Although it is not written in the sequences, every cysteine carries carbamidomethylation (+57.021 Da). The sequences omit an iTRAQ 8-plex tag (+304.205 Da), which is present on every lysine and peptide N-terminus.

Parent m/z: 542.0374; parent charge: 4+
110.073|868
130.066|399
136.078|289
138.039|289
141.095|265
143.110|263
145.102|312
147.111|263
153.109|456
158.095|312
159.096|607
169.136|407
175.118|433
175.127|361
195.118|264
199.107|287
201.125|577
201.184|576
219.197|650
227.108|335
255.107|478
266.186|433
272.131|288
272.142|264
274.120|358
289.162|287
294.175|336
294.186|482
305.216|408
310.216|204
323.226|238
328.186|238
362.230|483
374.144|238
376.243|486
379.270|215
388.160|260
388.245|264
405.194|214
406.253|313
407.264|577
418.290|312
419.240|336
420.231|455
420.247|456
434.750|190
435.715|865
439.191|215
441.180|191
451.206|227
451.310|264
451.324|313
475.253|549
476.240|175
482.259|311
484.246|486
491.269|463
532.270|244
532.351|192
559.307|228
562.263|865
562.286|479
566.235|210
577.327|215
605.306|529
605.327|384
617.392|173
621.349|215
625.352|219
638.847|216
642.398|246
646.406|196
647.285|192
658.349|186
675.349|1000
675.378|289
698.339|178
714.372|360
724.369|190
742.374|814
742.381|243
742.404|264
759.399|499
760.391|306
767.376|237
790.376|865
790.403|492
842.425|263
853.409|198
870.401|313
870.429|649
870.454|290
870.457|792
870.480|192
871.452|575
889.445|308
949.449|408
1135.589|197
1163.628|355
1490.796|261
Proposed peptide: N[+0.9840]ANHQPPVLVDLSWNR
Estimated confidence: 0.98
Lower-ranked matches: none
Elemental formula: C89[13C]7H149N28[15N]O28
Calculated mass: 2164.1332 Da
Mass error: -5.9 ppm
Cleavages seen: 13 of 15
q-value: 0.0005
Precursor neutral mass: 2164.120 Da
Assigned peaks: {"y5+": 675.349, "immonium H": 110.073, "b5++": 435.715, "y6+": 790.376, "y4+": 562.263, "b5+": 870.429, "int PPVL": 407.264, "y7-H2O+": 871.452, "b6++": 484.246, "b2+": 491.269, "b1+": 420.247, "y1+": 175.118, "b3+": 605.327, "b8+": 1163.628, "y1-NH3+": 158.095, "y7+": 889.445, "y2-NH3+": 272.131, "y2+": 289.162, "b11+": 1490.796, "int SWN": 388.160, "b4+": 742.381, "int LVD": 328.186, "b9++": 638.847, "a3+": 577.327, "b5-NH3+": 853.409, "b4-H2O+": 724.369}

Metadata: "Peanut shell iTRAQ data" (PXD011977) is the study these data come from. Source species: Arachis hypogaea. Conditions of this sample: run type: fraction series; material: shell; extract: high-pH reversed-phase peptide fraction; itraq channels: mixed treatment conditions. Protease used: trypsin. Instrument = TripleTOF 5600.